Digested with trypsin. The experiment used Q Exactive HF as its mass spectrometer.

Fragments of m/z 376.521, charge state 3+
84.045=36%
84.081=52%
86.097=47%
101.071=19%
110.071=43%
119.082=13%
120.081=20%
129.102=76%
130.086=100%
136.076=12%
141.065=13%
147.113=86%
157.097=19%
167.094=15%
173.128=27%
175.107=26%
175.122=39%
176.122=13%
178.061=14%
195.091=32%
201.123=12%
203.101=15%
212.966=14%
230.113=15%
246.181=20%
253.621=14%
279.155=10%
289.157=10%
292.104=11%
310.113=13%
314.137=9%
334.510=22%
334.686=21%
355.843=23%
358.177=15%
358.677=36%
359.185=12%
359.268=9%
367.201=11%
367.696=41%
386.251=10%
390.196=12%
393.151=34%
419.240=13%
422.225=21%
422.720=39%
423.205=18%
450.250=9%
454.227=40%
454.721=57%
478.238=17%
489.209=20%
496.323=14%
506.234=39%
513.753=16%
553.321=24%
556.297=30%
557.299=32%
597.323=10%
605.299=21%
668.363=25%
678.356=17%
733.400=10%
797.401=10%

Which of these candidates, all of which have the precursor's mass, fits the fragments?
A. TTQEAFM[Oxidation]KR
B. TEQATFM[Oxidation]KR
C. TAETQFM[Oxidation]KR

A.

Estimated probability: 99%
Identified fragments: 454.721 (y7-NH3²⁺) | 84.081 (immonium K-NH3) | 454.227 (y7-H2O²⁺) | 175.122 (y1) | 84.045 (immonium E-H2O) | 175.107 (a2) | 668.363 (y5) | 334.686 (y5²⁺) | 120.081 (immonium F) | 101.071 (immonium Q) | 513.753 (y8²⁺) | 203.101 (b2) | 390.196 (y6-H2O²⁺) | 386.251 (y3-CH4SO) | 797.401 (y6) | 733.400 (y6-CH4SO) | 597.323 (y4) | 314.137 (b3-NH3) | 450.250 (y3)